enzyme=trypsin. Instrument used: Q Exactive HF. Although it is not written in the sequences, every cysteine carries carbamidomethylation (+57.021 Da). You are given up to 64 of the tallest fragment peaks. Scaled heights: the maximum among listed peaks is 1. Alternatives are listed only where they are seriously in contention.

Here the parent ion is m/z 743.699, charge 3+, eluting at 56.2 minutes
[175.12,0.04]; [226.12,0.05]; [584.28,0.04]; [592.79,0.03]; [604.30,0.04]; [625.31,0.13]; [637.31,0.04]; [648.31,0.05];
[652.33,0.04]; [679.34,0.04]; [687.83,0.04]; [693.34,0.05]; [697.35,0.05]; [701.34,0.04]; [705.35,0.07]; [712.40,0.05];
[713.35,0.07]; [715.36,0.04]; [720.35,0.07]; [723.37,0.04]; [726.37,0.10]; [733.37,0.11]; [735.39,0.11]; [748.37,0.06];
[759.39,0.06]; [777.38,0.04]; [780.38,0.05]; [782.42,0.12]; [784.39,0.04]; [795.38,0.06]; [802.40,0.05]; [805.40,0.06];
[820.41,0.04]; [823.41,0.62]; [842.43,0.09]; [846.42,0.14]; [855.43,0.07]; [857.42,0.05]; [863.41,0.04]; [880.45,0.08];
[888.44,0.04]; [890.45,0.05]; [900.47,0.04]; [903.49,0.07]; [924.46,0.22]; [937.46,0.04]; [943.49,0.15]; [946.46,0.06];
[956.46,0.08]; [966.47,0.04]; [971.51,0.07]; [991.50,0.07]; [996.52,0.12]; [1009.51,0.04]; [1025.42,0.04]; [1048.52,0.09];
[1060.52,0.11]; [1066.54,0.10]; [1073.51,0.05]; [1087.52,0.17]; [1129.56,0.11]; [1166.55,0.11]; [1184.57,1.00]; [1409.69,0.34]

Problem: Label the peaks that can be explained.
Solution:
175.12 → y1 +R
625.31 → y5
823.41 → y7 +PT
924.46 → y8 +T
1087.52 → y9 +Y
1184.57 → y10 +P
592.79 → y10 2+
1409.69 → y12 +PQ
705.35 → y12 2+
805.40 → y14 2+ +LS
733.37 → b8
820.41 → b9 +S
1166.55 → y10-H2O
584.28 → y10-NH3 2+
648.31 → y11-NH3 2+
715.36 → b8-H2O
802.40 → b9-H2O
226.12 → int PQ

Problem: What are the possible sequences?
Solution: STSATATLSPQPYTPTPESHR
Conf.: 99%

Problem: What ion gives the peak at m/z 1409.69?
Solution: Ion: y12. m/z: 1409.69. Corresponds to the last 12 residues (PQPYTPTPESHR), charge 1+.